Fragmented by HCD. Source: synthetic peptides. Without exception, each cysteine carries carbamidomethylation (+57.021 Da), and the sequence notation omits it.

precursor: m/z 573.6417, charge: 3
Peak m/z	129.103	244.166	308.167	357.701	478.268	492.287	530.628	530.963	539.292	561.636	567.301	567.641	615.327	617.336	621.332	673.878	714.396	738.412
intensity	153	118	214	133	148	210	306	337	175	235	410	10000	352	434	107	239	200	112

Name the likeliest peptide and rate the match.
EDKLGVYSLVHFSPK
Match confidence: 0.99

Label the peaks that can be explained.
{"precursor-H2O^3": 567.641, "y11^2": 617.336, "y5": 615.327, "y14^3 13C": 530.963, "y14^3": 530.628, "y12^2": 673.878, "y5^2": 308.167, "y13^3": 492.287, "y6": 714.396, "y9^2": 539.292, "y1-H2O": 129.103, "y4": 478.268, "y6^2": 357.701, "y2": 244.166, "b11^2": 621.332}